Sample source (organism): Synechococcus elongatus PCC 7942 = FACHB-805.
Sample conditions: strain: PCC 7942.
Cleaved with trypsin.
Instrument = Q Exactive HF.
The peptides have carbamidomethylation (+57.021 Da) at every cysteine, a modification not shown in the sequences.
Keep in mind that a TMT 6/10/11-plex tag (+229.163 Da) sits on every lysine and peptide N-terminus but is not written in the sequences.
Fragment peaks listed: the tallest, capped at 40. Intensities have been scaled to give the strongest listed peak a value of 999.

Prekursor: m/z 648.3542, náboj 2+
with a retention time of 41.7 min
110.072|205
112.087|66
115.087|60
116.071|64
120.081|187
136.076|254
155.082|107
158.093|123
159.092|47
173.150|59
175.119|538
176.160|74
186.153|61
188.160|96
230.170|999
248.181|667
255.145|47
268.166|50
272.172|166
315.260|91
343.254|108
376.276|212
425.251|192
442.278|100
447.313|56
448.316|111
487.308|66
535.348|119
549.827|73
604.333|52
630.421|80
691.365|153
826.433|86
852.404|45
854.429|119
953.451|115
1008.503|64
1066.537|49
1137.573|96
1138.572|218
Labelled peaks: 175.12 (y1+ +R) | 442.28 (y4+ +PGI) | 852.40 (y7+ +CSY) | 953.45 (y8+ +T) | 343.25 (b1+ +L) | 604.33 (b3+ +TC) | 691.37 (b4+ +S) | 854.43 (b5+ +Y) | 1008.50 (b7+ +PG) | 158.09 (y1-NH3+) | 425.25 (y4-NH3+) | 315.26 (a1+) | 826.43 (a5+) | 268.17 (PGI internal) | 112.09 (Imm-R-NH3) | 136.08 (Imm-Y) | 230.17 (tag ion)
Candidate peptides:
1. LTCSYPGIR | 0.99
Modifications: only the fixed ones | Formula: C54[13C]4H95N14[15N]O16S | Monoisotopic mass: 1294.6906 Da | Explained intensity: 52% | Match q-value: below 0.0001 | Precursor neutral mass: 1294.694 Da | Residues whose order the peaks leave open: P6-G7